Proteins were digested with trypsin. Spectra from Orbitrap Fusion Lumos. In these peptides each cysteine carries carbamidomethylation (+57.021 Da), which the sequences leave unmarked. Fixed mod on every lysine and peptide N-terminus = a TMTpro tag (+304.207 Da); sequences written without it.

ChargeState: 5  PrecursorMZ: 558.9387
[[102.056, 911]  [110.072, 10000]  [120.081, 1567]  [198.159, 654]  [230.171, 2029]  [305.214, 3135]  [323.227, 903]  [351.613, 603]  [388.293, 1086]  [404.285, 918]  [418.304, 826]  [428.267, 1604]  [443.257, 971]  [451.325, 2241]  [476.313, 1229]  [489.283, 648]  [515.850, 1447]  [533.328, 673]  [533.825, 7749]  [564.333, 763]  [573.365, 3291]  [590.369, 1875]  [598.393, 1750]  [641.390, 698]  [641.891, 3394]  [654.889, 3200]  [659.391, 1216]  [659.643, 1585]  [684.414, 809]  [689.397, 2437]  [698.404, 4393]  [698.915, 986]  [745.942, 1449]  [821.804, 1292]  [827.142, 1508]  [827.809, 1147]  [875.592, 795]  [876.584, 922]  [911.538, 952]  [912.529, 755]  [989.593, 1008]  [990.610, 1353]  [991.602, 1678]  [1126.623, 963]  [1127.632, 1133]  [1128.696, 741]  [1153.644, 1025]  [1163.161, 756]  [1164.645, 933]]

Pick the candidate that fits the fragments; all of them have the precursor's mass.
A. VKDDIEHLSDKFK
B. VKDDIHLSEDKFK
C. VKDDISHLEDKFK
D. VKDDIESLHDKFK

It's D: VKDDIESLHDKFK.

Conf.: confident
Matched peaks: 102.06 -> immonium E, 110.07 -> immonium H, 120.08 -> immonium F, 305.21 -> whole tag, 404.29 -> b(1), 428.27 -> y(5)^3, 451.33 -> y(1), 476.31 -> b(3)^2, 515.85 -> y(3)^2, 533.83 -> b(4)^2, 573.37 -> y(4)^2, 590.37 -> b(5)^2, 598.39 -> y(2), 641.89 -> y(5)^2, 654.89 -> b(6)^2, 689.40 -> b(7)-18^2, 698.40 -> b(7)^2, 745.94 -> b(8)-18^2, 911.54 -> y(10)-18^2, 1128.70 -> y(4)-17